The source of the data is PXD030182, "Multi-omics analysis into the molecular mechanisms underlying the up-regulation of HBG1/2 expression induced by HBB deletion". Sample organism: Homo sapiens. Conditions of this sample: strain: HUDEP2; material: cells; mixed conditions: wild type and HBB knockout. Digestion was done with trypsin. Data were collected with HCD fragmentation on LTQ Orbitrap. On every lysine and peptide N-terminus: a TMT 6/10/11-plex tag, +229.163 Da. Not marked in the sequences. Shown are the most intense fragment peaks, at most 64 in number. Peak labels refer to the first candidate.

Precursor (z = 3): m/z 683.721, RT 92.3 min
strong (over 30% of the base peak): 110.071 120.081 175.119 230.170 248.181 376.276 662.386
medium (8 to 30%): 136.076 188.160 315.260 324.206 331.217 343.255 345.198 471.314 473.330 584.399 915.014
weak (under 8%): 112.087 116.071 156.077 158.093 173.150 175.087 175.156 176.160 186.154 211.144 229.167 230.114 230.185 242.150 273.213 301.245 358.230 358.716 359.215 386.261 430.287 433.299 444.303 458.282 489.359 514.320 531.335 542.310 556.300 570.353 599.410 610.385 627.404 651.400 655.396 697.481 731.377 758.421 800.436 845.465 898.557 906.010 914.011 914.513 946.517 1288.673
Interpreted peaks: 175.12 y1; 324.21 y3^2; 343.26 b1; 471.31 b2; 584.40 b3; 697.48 b4; 898.56 b6; 158.09 y1-17; 845.47 y5-64; 1288.67 y9-64; 315.26 a1; 662.39 p-64^3; 112.09 R-17 immonium; 230.17 tag ion
Candidates:
1. LQLLSNEIM(ox)DKDR [99%]
Molecular formula: C82[13C]8H155N21[15N]2O28S; Calculated mass: 2048.1342 Da; Matched intensity: 37%; From protein: Centromere protein F (CENPF, P49454); Position in protein: 739-751; Species: Homo sapiens; Neutral mass: 2048.141 Da; Residues the ladder does not order: S5-N6, E7-D10, K11-D12